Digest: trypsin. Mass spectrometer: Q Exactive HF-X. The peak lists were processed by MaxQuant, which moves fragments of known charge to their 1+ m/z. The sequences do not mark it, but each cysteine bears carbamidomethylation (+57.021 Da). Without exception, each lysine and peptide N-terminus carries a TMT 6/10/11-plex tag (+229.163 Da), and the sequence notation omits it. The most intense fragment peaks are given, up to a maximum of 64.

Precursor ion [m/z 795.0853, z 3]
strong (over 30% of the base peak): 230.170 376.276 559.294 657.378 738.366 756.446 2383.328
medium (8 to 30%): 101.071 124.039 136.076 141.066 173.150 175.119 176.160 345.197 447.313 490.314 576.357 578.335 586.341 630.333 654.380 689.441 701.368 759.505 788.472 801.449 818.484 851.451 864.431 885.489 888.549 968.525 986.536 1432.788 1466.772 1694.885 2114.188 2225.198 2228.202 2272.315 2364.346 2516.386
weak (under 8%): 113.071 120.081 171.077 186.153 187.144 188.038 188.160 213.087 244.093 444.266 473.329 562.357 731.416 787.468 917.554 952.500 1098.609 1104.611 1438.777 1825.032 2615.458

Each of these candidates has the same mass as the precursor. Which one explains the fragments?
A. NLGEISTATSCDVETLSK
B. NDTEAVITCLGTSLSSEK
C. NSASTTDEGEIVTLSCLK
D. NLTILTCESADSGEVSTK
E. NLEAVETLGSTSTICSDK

E, that is, NLEAVETLGSTSTICSDK.

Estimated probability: 0.99
Fragment annotation:
230.170  intact tag
376.276  y1
657.378  b4
738.366  y4
756.446  b5
968.525  b7-H2O
885.489  b6
986.536  b7
578.335  y3
586.341  b3
851.451  y5
952.500  y6